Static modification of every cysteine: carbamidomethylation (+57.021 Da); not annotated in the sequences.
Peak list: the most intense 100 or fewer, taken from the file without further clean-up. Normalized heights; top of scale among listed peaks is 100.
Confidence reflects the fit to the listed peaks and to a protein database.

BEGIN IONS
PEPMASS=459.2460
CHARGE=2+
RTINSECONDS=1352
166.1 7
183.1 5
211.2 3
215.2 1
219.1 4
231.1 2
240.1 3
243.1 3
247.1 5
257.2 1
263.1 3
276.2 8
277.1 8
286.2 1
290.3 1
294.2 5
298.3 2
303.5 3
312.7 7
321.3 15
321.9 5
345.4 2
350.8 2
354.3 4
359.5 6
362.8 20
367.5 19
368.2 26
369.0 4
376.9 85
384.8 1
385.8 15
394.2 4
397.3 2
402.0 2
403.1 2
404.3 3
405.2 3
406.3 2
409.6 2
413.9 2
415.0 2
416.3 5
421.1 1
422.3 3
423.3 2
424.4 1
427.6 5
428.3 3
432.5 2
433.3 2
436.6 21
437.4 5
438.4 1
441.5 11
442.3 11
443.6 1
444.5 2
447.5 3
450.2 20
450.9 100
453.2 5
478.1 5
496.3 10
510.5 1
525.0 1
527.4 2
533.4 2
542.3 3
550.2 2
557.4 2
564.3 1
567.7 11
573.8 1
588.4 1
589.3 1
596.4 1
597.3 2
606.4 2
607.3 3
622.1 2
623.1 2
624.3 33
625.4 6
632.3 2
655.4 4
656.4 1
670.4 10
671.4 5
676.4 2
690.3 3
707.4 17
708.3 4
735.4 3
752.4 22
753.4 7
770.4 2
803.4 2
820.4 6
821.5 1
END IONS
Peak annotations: y1 166.1; a2 183.1; b2 211.2; y2-H2O 276.2; y2-NH3 277.1; y2 294.2; b6++ 376.9; y3-NH3 405.2; y3 422.3; p-H2O++ 450.2; b4 496.3; b5-H2O 606.4; b5-NH3 607.3; b5 624.3; b5 iso1 625.4; y5-NH3 690.3; y5 707.4; y5 iso1 708.3; b6-NH3 735.4; b6 752.4; b6 iso1 753.4; y6 820.4; y6 iso1 821.5
First choice: PLREQQF
Estimated probability: 99%
Runners-up: none close
Calculated mass: 916.4767 Da; Precursor error: +0.9 ppm; Matched intensity: 38%; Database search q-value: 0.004

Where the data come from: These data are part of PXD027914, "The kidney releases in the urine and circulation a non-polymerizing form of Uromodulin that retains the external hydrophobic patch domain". Origin (species): Homo sapiens. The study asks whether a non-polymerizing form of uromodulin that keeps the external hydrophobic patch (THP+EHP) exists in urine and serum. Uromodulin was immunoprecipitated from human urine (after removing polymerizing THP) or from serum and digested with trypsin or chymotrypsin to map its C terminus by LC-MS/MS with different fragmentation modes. The sample: method: Orbitrap Fusion Lumos, chymotrypsin digest, CID. Proteins were proteolysed with chymotrypsin. Fragmentation mode: CID. Expect fragment mass errors of up to 0.5 m/z.